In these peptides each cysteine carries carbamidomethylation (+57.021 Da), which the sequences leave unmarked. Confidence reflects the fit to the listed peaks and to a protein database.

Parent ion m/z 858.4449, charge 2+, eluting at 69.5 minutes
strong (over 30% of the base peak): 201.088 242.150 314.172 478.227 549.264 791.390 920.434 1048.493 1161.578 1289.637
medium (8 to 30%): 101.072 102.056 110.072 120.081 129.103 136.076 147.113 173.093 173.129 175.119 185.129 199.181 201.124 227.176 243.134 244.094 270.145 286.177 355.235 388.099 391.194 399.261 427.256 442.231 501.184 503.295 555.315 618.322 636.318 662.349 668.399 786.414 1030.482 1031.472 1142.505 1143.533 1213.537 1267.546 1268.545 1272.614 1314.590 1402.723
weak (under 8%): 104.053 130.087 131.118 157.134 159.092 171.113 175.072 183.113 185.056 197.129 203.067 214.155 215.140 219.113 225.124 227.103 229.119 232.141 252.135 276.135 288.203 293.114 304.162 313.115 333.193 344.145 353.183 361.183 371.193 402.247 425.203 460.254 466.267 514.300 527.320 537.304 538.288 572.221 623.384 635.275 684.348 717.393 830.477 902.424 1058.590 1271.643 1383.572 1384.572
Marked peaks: 175.119 [y1]; 304.162 [y2]; 391.194 [y3]; 478.227 [y4]; 549.264 [y5]; 662.349 [y6]; 791.390 [y7]; 920.434 [y8]; 1048.493 [y9]; 1161.578 [y10]; 1289.637 [y11]; 1402.723 [y12]; 201.088 [b2]; 314.172 [b3]; 427.256 [b4]; 555.315 [b5]; 668.399 [b6]; 902.424 [y8-H2O]; 1030.482 [y9-H2O]; 1031.472 [y9-NH3]; 1272.614 [y11-NH3]; 636.318 [y11-H2O++]; 537.304 [b5-H2O]; 538.288 [b5-NH3]; 173.093 [a2]; 286.177 [a3]; 399.261 [a4]; 527.320 [a5]; 157.134 [internal LA-CO]; 175.072 [internal SS]; 185.129 [internal LA]; 199.181 [internal IL-CO]; 214.155 [internal LQ-CO]; 215.140 [internal EI-CO]; 225.124 [internal EI-H2O]; 227.176 [internal IL]; 242.150 [internal LQ]; 243.134 [internal EI]; 353.183 [internal LQE-H2O]; 355.235 [internal ILQ]; 371.193 [internal LQE]; 101.072 [imm Q]; 102.056 [imm E]
Proposed peptides:
1. AEILQLQEELASSER (firm)
Precursor error: +0.9 ppm

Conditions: Taxon: Homo sapiens. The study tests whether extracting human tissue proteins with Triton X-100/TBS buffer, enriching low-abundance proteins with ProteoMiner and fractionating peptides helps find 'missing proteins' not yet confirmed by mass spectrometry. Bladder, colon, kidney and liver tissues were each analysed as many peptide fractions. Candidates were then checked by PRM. Sample conditions: material: kidney tissue; method: LC-MS/MS, Q Exactive HF. These are HCD spectra.